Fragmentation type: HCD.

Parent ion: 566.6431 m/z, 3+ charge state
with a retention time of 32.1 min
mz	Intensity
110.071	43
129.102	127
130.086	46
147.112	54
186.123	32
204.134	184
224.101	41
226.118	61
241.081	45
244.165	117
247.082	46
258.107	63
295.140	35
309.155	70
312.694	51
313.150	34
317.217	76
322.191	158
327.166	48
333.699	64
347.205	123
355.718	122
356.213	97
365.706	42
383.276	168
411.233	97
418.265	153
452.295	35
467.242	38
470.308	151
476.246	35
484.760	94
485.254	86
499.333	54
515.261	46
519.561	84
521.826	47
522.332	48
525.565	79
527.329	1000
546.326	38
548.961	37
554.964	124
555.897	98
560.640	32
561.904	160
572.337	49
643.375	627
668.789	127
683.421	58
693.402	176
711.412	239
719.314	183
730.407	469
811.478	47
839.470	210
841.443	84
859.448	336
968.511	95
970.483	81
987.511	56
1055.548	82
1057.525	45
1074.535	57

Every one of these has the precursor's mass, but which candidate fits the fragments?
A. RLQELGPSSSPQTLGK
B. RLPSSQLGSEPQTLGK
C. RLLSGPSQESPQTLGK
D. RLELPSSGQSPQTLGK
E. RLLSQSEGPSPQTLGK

Choice C, RLLSGPSQESPQTLGK. The matched b and y ions number 12 for A, 10 for B, 22 for C, 12 for D and 14 for E.

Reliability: firm, 99%
Annotated peaks:
147.112,y1
204.134,y2
317.217,y3
418.265,y4
546.326,y5
643.375,y6
322.191,y6 2+
730.407,y7
365.706,y7 2+
859.448,y8
987.511,y9
1074.535,y10
383.276,b3
470.308,b4
527.329,b5
312.694,b6 2+
711.412,b7
356.213,b7 2+
839.470,b8
968.511,b9
484.760,b9 2+
1055.548,b10
129.102,y1-H2O
130.086,y1-NH3
186.123,y2-H2O
841.443,y8-H2O
970.483,y9-NH3
485.254,y9-H2O 2+
452.295,b4-H2O
693.402,b7-H2O
347.205,b7-H2O 2+
411.233,b8-H2O 2+
476.246,b9-NH3 2+
499.333,a5
683.421,a7
811.478,a8
560.640,p-H2O 3+
226.118,int(PQ)
258.107,int(QE)
295.140,int(PSQ-H2O)
309.155,int(PQT-H2O)
313.150,int(PSQ)
327.166,int(PQT)